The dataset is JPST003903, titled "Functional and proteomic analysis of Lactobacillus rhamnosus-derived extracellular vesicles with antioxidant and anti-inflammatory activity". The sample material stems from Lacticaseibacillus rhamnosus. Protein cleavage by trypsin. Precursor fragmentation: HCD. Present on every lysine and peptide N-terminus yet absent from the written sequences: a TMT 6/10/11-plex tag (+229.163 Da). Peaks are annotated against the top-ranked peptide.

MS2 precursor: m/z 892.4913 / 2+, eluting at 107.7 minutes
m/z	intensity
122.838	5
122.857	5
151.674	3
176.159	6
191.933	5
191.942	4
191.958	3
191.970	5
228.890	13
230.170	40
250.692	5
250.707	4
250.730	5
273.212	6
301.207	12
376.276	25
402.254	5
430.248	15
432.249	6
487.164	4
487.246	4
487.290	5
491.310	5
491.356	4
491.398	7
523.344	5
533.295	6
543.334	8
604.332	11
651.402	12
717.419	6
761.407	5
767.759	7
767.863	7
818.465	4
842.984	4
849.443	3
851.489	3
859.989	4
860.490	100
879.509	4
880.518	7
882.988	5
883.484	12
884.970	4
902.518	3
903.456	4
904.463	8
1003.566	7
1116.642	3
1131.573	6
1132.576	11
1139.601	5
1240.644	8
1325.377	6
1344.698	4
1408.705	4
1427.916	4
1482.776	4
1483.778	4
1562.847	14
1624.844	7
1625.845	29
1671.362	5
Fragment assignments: 376.276 = y1 +K, 1483.778 = y11, 301.207 = b1 +A, 432.249 = b2 +M, 533.295 = b3 +T, 604.332 = b4 +A, 717.419 = b5 +I, 818.465 = b6 +T, 1408.705 = b11, 902.518 = y6-CH4SO, 1003.566 = y7-CH4SO, 1116.642 = y8-CH4SO, 1344.698 = b11-CH4SO, 273.212 = a1, 860.490 = p-CH4SO²⁺, 883.484 = p-H2O²⁺, 230.170 = tag ion
Ranking: {"AMTAITSM[+15.9949]LQDK": "99%"}
Modified residues: oxidation on M8
Theoretical neutral mass: 1782.9625 Da
Matched intensity: 46%
Bond coverage: 7 of 11
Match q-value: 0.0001
Measured neutral mass: 1782.968 Da
Residues the ladder does not order: S7-D11